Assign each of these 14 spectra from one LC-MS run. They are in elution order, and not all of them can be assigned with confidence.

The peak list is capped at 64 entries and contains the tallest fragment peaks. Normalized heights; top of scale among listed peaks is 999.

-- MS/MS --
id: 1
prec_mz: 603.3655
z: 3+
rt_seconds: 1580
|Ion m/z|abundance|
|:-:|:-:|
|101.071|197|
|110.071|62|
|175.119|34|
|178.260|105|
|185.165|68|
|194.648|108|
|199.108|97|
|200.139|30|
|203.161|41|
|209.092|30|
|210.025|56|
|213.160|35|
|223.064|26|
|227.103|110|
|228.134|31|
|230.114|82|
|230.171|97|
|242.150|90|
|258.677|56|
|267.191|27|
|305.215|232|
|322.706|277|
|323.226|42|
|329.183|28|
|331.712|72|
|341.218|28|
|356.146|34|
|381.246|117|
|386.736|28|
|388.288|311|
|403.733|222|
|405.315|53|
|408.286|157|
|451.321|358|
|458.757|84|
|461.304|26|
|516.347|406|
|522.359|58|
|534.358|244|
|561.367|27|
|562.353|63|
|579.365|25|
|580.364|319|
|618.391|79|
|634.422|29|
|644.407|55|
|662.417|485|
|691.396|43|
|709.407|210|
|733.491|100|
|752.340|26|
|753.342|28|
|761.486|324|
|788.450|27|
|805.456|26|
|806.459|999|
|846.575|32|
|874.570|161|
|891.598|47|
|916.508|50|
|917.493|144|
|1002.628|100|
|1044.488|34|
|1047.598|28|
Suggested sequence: K[+304.2071]TQVLQPEEK[+304.2071] [95%]
Peak assignments:
- y4, 806.46
- b3, 662.42
- b2-H2O, 516.35
- y1, 451.32
- b4, 761.49
- y2, 580.36
- b3-H2O^2, 322.71
- b2, 534.36
- tag ion, 305.22
- y4^2, 403.73
- y3, 709.41
- Imm-Q, 101.07
- b5, 874.57
- y5-NH3, 917.49
- b4^2, 381.25
- internal PE, 227.10
- a4, 733.49
- b6, 1002.63
- internal PE-CO, 199.11
- internal LQ, 242.15
- y5-H2O^2, 458.76
- internal TQ, 230.11
- b3^2, 331.71
- internal VL-CO, 185.17
- y2-H2O, 562.35
- b2-H2O^2, 258.68
- b3-H2O, 644.41
- a1, 405.32
- y5-H2O, 916.51
- y3-H2O, 691.40
- internal VL, 213.16
- internal PEE, 356.15
- a5, 846.58
- internal QV, 228.13
- internal QV-CO, 200.14
- internal PE-H2O, 209.09
- a3, 634.42
- internal TQV, 329.18
- y6, 1047.60
- internal QVL, 341.22
- y4-H2O, 788.45

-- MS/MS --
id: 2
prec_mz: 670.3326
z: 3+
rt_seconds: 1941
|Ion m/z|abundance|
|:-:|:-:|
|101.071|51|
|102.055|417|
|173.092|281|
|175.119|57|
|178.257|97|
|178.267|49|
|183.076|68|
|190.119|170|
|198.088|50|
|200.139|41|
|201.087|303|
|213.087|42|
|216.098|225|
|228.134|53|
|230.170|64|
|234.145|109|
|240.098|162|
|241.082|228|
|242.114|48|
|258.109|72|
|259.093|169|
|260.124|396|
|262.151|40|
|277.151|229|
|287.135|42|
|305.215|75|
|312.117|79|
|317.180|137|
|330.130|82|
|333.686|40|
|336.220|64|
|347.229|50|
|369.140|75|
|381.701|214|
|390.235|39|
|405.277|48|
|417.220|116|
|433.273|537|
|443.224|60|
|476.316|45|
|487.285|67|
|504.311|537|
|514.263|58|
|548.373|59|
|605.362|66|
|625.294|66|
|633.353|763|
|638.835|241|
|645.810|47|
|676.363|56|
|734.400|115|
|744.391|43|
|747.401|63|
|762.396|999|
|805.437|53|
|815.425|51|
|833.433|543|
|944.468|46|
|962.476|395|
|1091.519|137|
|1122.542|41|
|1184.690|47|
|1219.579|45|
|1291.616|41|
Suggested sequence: [+304.2071]-QAEEAEEQAN[+0.9840]TQLSR [50%] / [+304.2071]-QAEEAEEQANTQ[+0.9840]LSR [25%] / [+304.2071]-QAEEAEEQANTQLSR isolated at M+1 [15%]
The 1 Da shift has two readings: isotope or deamidation.
Peak assignments for the first candidate:
- b4, 762.40
- b3, 633.35
- b5, 833.43
- b2, 504.31
- b1, 433.27
- Imm-E, 102.06
- b6, 962.48
- internal AE, 201.09
- internal AE-CO, 173.09
- internal EE-H2O, 241.08
- internal EE, 259.09
- internal EQ-H2O, 240.10
- b7, 1091.52
- a4, 734.40
- internal AEE, 330.13
- internal AEE-H2O, 312.12
- tag ion, 305.22
- internal EQ, 258.11
- internal AE-H2O, 183.08
- b2-NH3, 487.29
- a3, 605.36
- y1, 175.12
- a5, 805.44
- b5-H2O, 815.43
- Imm-Q, 101.07
- a1, 405.28
- b6-H2O, 944.47
- b8, 1219.58
- a2, 476.32
- b4-H2O, 744.39
- y2, 262.15

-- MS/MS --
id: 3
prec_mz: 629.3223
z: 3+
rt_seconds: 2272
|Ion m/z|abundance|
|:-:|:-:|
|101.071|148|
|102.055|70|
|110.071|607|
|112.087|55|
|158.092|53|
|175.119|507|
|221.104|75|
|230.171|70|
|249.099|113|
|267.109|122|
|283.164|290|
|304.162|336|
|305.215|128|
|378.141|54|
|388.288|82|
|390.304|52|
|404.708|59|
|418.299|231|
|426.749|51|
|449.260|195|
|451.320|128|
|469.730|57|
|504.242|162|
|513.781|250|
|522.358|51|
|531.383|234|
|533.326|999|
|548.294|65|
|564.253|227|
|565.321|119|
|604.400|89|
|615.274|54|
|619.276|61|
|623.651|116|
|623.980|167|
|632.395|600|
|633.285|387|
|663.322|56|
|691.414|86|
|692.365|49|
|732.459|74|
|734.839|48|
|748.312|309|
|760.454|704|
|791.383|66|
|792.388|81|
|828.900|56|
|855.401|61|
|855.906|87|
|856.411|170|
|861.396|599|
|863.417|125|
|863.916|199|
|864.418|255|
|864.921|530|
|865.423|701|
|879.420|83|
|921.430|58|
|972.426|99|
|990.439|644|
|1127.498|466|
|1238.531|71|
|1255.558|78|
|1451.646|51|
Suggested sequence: [+304.2071]-ILC[+57.0215]Q[+0.9840]EEQDAYRR [45%] / [+304.2071]-ILC[+57.0215]QEEQDAYRR isolated at M+1 [45%] / [+304.2071]-ILC[+57.0215]QEEQ[+0.9840]DAYRR [5%]
Peak assignments for the first candidate:
- y1, 175.12
- y4^2, 283.16
- b2, 531.38
- b1, 418.30
- b11^2, 856.41
- Imm-Q, 101.07
- tag ion, 305.22
- y4, 565.32
- b3, 691.41
- Imm-E, 102.06
- y6-NH3, 791.38
- y4-NH3, 548.29
- y6^2, 404.71
- y5-NH3, 663.32
- Imm-R-NH3, 112.09
- y1-NH3, 158.09
- a1, 390.30

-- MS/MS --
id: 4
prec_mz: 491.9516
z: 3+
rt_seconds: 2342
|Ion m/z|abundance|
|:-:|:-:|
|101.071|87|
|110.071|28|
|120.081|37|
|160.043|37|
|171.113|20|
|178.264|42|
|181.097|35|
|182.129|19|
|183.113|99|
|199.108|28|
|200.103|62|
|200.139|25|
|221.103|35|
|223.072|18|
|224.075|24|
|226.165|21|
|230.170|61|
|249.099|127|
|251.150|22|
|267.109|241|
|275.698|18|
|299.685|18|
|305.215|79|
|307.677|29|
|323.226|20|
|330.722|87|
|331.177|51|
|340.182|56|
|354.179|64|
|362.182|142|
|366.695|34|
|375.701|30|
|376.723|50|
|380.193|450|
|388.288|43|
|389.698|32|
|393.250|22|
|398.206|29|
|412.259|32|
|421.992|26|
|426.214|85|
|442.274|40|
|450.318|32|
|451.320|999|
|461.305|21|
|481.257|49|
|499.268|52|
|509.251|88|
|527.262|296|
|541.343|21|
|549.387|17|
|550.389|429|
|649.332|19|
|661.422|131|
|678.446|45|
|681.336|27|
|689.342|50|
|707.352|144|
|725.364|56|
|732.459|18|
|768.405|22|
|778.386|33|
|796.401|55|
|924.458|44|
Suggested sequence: EHLFPTAQVK[+304.2071] [99%]
Peak assignments:
- y1, 451.32
- b3, 380.19
- y2, 550.39
- b4, 527.26
- b2, 267.11
- b6-H2O, 707.35
- b3-H2O, 362.18
- y3-NH3, 661.42
- b2-H2O, 249.10
- b4-H2O, 509.25
- Imm-Q, 101.07
- tag ion, 305.22
- b6-H2O^2, 354.18
- internal AQ, 200.10
- b6, 725.36
- b7, 796.40
- a4, 499.27
- y3, 678.45
- b8, 924.46
- Imm-F, 120.08
- internal PT-H2O, 181.10
- b7-H2O, 778.39
- b7-H2O^2, 389.70
- internal PTAQ, 398.21
- Imm-H, 110.07
- internal PT, 199.11
- internal HL, 251.15
- a7, 768.41
- y1^2, 226.17
- internal PT-CO, 171.11
- y2^2, 275.70
- y4-NH3, 732.46

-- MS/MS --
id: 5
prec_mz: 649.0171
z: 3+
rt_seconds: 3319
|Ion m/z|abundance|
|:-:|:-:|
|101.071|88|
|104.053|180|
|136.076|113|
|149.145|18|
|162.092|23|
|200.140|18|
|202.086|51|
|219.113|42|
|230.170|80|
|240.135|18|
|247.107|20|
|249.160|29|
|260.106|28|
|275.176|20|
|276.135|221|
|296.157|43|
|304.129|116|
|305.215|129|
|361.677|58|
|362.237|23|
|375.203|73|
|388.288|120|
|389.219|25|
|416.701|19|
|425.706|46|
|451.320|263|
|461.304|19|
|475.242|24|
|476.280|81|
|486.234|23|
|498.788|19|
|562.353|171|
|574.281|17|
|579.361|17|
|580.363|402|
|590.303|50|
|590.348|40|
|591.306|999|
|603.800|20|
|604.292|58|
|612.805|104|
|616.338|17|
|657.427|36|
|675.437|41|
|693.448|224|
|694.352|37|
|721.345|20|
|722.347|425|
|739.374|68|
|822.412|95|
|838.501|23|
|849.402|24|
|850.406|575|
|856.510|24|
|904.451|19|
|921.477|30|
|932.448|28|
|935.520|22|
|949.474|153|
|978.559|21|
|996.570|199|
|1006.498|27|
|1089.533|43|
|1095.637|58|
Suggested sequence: [+304.2071]-GNDMQVGT[-18.0106]YIEK[+304.2071] [90%]
Peak assignments:
- b3, 591.31
- b5, 850.41
- b4, 722.35
- y2, 580.36
- y1, 451.32
- y3, 693.45
- y6, 996.57
- Imm-M, 104.05
- y2-H2O, 562.35
- b6, 949.47
- tag ion, 305.22
- internal GT[-18.0106]Y, 304.13
- Imm-Y, 136.08
- a5, 822.41
- Imm-Q, 101.07
- b2, 476.28
- y7, 1095.64
- b8, 1089.53
- internal T[-18.0106]Y-CO, 219.11
- y3-H2O, 675.44
- a4, 694.35
- a6, 921.48
- b6-NH3, 932.45
- internal MQ, 260.11
- b7, 1006.50
- y4, 856.51
- y4-H2O, 838.50
- b1, 362.24
- y6-H2O, 978.56
- internal T[-18.0106]Y, 247.11
- y6^2, 498.79
- internal VGT[-18.0106], 240.14
- b3-NH3, 574.28

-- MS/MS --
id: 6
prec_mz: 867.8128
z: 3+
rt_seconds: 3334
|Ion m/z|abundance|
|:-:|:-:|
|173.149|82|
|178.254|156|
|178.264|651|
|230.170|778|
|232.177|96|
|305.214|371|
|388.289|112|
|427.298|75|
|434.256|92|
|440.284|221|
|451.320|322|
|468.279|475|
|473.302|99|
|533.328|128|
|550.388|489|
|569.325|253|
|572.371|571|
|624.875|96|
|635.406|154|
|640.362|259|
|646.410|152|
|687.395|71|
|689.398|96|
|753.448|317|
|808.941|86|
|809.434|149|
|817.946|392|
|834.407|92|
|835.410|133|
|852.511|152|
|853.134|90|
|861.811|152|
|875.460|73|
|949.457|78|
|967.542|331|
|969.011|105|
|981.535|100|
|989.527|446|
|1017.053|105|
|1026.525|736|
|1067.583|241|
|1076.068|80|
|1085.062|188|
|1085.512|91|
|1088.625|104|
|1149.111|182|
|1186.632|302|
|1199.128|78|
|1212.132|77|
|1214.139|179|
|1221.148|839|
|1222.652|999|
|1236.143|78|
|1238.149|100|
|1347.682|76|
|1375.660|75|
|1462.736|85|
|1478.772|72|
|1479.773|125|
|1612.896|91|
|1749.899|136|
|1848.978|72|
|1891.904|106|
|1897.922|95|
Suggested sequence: [+304.2071]-YTALVDQEEK[+304.2071]EDVK[+304.2071], carrying a sodium ion in place of a proton (+21.982 Da) at an undetermined site [90%]
Peak assignments:
- b12^2, 1026.53
- y2, 550.39
- b1, 468.28
- y8^2, 817.95
- tag ion, 305.21
- b6, 967.54
- y1, 451.32
- b4, 753.45
- b3, 640.36
- b2, 569.33
- y13^2, 1067.58
- a1, 440.28
- b5, 852.51
- parent-H2O^3, 861.81
- y8-NH3^2, 809.43
- y9, 1749.90
- y12^2, 1017.05
- y11^2, 981.54
- y5^2, 624.88
- y6^2, 689.40
- y8-H2O^2, 808.94
- y9^2, 875.46
- y10, 1848.98
- y3, 687.40

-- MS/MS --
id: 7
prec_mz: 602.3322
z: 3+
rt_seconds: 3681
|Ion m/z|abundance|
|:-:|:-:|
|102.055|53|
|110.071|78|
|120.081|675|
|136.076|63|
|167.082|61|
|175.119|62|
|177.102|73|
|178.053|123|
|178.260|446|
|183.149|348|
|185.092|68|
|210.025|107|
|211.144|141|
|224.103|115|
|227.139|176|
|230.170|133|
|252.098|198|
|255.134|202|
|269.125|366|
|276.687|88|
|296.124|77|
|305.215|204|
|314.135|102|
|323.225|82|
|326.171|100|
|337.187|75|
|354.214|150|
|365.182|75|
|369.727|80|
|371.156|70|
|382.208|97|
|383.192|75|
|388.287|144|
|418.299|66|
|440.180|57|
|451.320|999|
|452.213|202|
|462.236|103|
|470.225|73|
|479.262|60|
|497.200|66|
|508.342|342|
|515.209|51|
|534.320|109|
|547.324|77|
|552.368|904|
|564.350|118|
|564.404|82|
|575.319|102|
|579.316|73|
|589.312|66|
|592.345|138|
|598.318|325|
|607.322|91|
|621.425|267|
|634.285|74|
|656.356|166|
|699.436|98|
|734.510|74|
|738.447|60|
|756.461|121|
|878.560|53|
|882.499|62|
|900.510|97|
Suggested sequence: NGPLPIPSEGSGFTK[+304.2071] [99%]
Peak assignments:
- y1, 451.32
- y2, 552.37
- Imm-F, 120.08
- b3, 269.13
- internal PL-CO, 183.15
- y9-H2O^2, 598.32
- tag ion, 305.22
- b3-NH3, 252.10
- a4, 354.21
- internal PL, 211.14
- b6, 592.35
- y4, 756.46
- a6, 564.35
- b5-NH3, 462.24
- internal PSE, 314.14
- b6-NH3, 575.32
- y3, 699.44
- b4, 382.21
- y6, 900.51
- y9^2, 607.32
- y2^2, 276.69
- y4-H2O^2, 369.73
- internal PSE-H2O, 296.12
- b4-NH3, 365.18
- internal PSEG, 371.16
- internal PS, 185.09
- y6-H2O, 882.50
- internal PS-H2O, 167.08
- y4-H2O, 738.45
- b5, 479.26
- Imm-E, 102.06
- internal PSEGSG, 515.21

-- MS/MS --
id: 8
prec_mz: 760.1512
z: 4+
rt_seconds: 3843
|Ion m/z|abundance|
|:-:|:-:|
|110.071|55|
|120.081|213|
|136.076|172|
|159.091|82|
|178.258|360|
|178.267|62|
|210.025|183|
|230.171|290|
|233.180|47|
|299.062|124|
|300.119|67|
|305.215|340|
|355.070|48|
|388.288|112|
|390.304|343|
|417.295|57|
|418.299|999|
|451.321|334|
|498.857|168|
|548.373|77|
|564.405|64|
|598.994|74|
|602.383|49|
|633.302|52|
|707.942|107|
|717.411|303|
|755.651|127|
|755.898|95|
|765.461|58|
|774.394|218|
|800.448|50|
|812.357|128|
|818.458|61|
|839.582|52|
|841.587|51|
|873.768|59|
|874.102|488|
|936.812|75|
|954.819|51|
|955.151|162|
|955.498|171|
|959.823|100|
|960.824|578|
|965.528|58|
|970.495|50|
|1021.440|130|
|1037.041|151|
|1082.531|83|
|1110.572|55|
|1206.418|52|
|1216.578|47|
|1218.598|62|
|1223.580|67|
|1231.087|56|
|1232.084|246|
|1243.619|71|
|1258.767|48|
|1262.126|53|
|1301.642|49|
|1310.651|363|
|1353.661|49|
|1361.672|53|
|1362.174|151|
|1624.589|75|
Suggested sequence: [+304.2071]-IPSDTFYDNEDTTTDK[+304.2071]LK[+304.2071] + a sodium ion in place of a proton (+21.982 Da) (site open) [90%]
Peak assignments:
- b1, 418.30
- y17^3, 874.10
- y17^2, 1310.65
- a1, 390.30
- tag ion, 305.22
- y1, 451.32
- b4, 717.41
- y14^3, 774.39
- Imm-F, 120.08
- Imm-Y, 136.08
- y11^2, 955.50
- y3^2, 498.86
- y12^2, 1037.04
- parent-H2O^4, 755.65
- y7^2, 707.94
- parent-NH3^4, 755.90
- y10^3, 598.99
- b8, 1243.62
- internal PSD, 300.12
- y2, 564.41
- y15^2, 1218.60
- b5, 818.46
- b6, 965.53
- y8^2, 765.46
- y13^2, 1110.57
- y16^2, 1262.13
- b5-H2O, 800.45
- b3, 602.38
- y17-H2O^2, 1301.64

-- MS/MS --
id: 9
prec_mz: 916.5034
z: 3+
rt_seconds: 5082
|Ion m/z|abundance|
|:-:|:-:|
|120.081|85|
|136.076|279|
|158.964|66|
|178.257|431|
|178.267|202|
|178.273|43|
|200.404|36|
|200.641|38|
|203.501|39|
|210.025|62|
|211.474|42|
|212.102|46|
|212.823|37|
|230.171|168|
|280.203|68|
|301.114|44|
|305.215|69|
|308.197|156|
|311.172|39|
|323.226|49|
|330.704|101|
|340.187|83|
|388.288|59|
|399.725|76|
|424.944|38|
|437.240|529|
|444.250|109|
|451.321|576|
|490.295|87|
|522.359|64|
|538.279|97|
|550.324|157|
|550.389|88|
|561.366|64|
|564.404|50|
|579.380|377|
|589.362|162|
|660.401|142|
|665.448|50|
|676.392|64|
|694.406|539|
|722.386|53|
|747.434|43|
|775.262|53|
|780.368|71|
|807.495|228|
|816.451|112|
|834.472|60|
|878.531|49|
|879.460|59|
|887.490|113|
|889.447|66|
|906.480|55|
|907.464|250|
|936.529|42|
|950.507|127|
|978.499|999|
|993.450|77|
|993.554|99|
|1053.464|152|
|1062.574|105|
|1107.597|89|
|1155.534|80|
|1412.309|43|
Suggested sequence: [+304.2071]-GQVASC[+57.0215]APPLEILNGEIN[+0.9840]GAK[+304.2071] [99%]
Peak assignments:
- b7, 978.50
- y1, 451.32
- y4, 694.41
- internal PPLE, 437.24
- y3, 579.38
- b6, 907.46
- y5, 807.50
- b3, 589.36
- internal PPLEI, 550.32
- internal PPL, 308.20
- b4, 660.40
- a7, 950.51
- y7, 993.55
- y8, 1107.60
- b2, 490.30
- internal PLE, 340.19
- tag ion, 305.22
- b6-H2O, 889.45
- y2, 522.36
- a3, 561.37
- y4-H2O, 676.39
- internal NGE, 301.11
- b5, 747.43
- y6, 936.53

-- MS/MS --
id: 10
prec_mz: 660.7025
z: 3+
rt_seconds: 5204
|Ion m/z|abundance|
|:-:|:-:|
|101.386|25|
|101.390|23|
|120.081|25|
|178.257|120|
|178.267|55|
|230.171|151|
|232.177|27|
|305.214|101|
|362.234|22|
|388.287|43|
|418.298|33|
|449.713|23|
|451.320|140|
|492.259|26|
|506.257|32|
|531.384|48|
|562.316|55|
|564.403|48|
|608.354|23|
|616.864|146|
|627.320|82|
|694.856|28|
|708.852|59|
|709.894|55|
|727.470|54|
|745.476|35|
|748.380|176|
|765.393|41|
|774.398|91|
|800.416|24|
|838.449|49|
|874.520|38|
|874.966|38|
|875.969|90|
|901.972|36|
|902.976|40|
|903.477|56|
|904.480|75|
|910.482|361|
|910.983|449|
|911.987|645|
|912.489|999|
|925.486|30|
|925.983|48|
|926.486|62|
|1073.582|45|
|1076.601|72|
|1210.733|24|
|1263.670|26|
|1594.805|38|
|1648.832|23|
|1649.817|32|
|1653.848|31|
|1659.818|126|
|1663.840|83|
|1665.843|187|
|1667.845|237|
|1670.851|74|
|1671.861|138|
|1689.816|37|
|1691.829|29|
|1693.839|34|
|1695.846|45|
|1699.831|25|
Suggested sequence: [+304.2071]-GAEADQIIEYLK[+304.2071], carrying a sodium ion in place of a proton (+21.982 Da) at an undetermined site [40%]
Peak assignments:
- y1, 451.32
- tag ion, 305.21
- b3, 562.32
- y9^2, 709.89
- y3, 727.47
- y2, 564.40
- y7, 1210.73
- b1, 362.23

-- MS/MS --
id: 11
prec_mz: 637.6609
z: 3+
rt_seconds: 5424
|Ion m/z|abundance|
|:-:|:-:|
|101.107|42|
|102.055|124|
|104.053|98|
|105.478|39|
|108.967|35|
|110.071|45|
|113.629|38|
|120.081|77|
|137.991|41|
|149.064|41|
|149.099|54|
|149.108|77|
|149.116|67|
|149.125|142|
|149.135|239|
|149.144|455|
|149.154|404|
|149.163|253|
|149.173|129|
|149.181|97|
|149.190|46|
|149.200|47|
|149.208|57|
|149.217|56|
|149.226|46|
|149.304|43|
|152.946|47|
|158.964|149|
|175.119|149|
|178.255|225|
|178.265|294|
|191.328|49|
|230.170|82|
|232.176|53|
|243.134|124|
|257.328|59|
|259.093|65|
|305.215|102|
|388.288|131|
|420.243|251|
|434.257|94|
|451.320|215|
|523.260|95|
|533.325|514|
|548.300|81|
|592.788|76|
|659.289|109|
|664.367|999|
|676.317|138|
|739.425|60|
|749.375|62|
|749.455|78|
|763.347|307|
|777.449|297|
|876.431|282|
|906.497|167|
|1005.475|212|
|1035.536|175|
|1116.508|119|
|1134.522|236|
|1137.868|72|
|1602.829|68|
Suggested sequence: [+304.2071]-DIMIEELSH[+15.9949]FSNR [90%]
Peak assignments:
- b3, 664.37
- b2, 533.33
- y6, 763.35
- b4, 777.45
- y7, 876.43
- b1, 420.24
- y9, 1134.52
- y8, 1005.48
- b6, 1035.54
- b5, 906.50
- y1, 175.12
- y5, 676.32
- Imm-E, 102.06
- internal IE, 243.13
- y9-H2O, 1116.51
- y5-NH3, 659.29
- tag ion, 305.22
- Imm-M, 104.05
- y4, 523.26
- a4, 749.46
- Imm-F, 120.08
- internal EE, 259.09
- Imm-H, 110.07

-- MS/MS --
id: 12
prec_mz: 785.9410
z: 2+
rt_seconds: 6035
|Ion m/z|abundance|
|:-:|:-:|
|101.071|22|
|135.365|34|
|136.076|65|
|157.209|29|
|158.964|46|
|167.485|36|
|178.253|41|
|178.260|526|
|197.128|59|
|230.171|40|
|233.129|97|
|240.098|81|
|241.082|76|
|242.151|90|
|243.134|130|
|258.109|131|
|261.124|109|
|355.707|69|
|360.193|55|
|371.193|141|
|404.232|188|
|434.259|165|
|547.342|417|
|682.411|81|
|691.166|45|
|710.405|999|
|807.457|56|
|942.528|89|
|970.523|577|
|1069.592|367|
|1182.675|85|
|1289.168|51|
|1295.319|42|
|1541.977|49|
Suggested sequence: [+304.2071]-EIYPYVIQEL [99%]
Peak assignments:
- b3, 710.41
- b5, 970.52
- b2, 547.34
- b6, 1069.59
- b1, 434.26
- y3-H2O, 371.19
- internal QE, 258.11
- y2-H2O, 243.13
- internal YP, 261.12
- internal YP-CO, 233.13
- internal IQ, 242.15
- a5, 942.53
- b7, 1182.68
- internal QE-H2O, 240.10
- a3, 682.41
- Imm-Y, 136.08
- b4, 807.46
- internal PYV, 360.19
- Imm-Q, 101.07

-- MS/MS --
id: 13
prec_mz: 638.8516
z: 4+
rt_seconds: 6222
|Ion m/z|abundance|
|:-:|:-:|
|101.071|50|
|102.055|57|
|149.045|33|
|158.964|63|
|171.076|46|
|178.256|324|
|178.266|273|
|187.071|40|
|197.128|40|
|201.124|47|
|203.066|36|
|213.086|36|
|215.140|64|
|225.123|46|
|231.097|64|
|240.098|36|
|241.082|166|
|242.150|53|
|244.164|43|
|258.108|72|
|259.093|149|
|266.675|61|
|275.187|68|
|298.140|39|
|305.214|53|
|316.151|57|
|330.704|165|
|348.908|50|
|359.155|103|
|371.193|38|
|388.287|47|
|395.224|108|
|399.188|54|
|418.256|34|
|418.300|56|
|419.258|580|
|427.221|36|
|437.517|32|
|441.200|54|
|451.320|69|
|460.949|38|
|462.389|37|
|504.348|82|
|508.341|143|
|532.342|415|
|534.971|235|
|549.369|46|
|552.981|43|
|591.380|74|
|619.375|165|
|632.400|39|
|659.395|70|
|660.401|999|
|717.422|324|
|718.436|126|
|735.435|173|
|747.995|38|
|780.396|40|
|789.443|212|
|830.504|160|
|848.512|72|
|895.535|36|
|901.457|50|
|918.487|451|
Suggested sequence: [+304.2071]-NLQEEISDLTEQLGST[-18.0106]GK[+304.2071] [75%] / [+304.2071]-NLQEEISDLTEQLGS[-18.0106]TGK[+304.2071] [10%]
Same sequence; the site is what is uncertain.
Peak assignments for the first candidate:
- b3, 660.40
- b1, 419.26
- b5, 918.49
- b2, 532.34
- y5-H2O, 717.42
- b4, 789.44
- y5, 735.44
- internal EE-H2O, 241.08
- y4-H2O^2, 330.70
- y6-H2O, 830.50
- internal EE, 259.09
- y2, 508.34
- internal TEQ, 359.16
- a2, 504.35
- y3, 591.38
- y6, 848.51
- internal QE, 258.11
- y1, 451.32
- internal TE, 231.10
- internal LT, 215.14
- Imm-E, 102.06
- internal ISD, 316.15
- internal LQ, 242.15
- tag ion, 305.21
- Imm-Q, 101.07
- b5-NH3, 901.46
- internal IS, 201.12
- internal ST[-18.0106], 171.08
- internal LT-H2O, 197.13
- internal ISD-H2O, 298.14
- a3, 632.40
- internal LQE, 371.19
- internal QE-H2O, 240.10
- internal TE-H2O, 213.09
- internal SD, 203.07

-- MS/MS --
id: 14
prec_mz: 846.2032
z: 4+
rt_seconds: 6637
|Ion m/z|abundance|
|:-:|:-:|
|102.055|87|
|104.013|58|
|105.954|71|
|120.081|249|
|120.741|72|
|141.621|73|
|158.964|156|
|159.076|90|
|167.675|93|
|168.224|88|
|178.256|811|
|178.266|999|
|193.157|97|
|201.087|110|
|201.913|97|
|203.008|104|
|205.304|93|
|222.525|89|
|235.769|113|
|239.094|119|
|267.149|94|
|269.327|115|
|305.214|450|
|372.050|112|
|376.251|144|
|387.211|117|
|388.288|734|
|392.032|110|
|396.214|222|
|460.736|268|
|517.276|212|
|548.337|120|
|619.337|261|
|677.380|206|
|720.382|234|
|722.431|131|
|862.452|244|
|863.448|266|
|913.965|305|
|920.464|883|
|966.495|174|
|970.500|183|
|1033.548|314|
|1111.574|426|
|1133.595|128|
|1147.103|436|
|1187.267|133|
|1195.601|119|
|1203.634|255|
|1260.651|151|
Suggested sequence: [+304.2071]-AQDTAELFFEDVRLPANALLGEEN[-17.0265]K[+304.2071] [75%]
Peak assignments:
- b6, 920.46
- tag ion, 305.21
- b18^2, 1147.10
- b17^2, 1111.57
- b7, 1033.55
- b13^2, 913.97
- y5, 863.45
- b3, 619.34
- b19^2, 1203.63
- Imm-F, 120.08
- b4, 720.38
- y3, 677.38
- b14^2, 970.50
- b1, 376.25
- y2, 548.34
- Imm-E, 102.06

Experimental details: This sample is of Mus musculus origin. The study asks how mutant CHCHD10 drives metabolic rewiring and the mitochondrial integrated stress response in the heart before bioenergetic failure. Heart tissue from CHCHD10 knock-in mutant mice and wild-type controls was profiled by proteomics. Proteins were cut into peptides with trypsin. MS2 spectra: HCD, acquired on Orbitrap Fusion Lumos.